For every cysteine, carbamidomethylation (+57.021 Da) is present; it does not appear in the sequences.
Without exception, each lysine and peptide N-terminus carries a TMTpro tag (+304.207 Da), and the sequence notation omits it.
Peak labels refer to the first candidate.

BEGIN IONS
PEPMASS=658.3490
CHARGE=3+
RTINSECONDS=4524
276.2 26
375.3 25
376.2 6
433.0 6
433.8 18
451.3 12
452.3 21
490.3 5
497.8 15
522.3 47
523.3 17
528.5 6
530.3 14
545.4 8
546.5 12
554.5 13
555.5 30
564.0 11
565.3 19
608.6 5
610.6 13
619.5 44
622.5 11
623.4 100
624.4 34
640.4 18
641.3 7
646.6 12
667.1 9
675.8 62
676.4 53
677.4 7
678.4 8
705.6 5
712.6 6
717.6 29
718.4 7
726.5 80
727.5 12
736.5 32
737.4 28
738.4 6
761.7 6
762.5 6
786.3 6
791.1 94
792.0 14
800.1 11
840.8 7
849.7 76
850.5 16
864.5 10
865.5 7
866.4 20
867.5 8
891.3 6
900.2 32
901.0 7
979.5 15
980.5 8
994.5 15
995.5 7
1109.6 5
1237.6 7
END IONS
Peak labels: 276.2 y2; 375.3 y3; 376.2 y3 M+1; 433.0 y7++; 433.8 b5++; 452.3 b1; 490.3 y8++; 497.8 b6++; 522.3 y4; 523.3 y4 M+1; 545.4 y9-H2O++; 546.5 b7-H2O++; 554.5 y9++; 555.5 b7++; 565.3 b2; 610.6 b8-H2O++ or y10-NH3++; 619.5 b8++; 622.5 b3; 623.4 y5; 624.4 y5 M+1; 675.8 b9++; 676.4 y11++; 717.6 b10-H2O++; 726.5 b10++; 736.5 y6; 791.1 b11-H2O++; 800.1 b11++; 849.7 b12++; 864.5 y7; 865.5 y7 M+1; 866.4 b5; 867.5 b5 M+1; 900.2 b13++; 979.5 y8; 980.5 y8 M+1; 994.5 b6; 995.5 b6 M+1; 1109.6 b7; 1237.6 b8
Leading candidate: FLGDEQDQITFVTR, probability 0.99
PTMs: only the fixed ones; Error: +1.3 ppm; Matched intensity: 81%; Cleavages seen: 12 of 13; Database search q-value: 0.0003; Protein: E3 ubiquitin-protein ligase HUWE1 (HUWE1, Q7Z6Z7); Species: Homo sapiens; Observed mass: 1972.025 Da

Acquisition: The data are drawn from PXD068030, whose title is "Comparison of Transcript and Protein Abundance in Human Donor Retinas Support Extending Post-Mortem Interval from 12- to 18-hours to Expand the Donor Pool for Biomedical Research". Source organism: Homo sapiens. The study tested whether extending the post-mortem interval from 12 to 18 hours changes transcript and protein abundance in human donor retinas. Paired eyes from 7 donors were used: the right eye retina was preserved at 12 hours and the left eye at 18 hours. Proteins were measured by TMTpro 16-plex quantitative proteomics, with all samples in one multiplex split into high-pH fractions. Conditions of this sample: material: retina (macular punch inferior to fovea); mixed in multiplex: post-mortem interval 12 h and 18 h, 7 donors; fraction: high pH fraction 23% acetonitrile. Cleavage enzyme: trypsin. Acquisition: CID on Orbitrap Eclipse. Fragment tolerance: 0.5 m/z.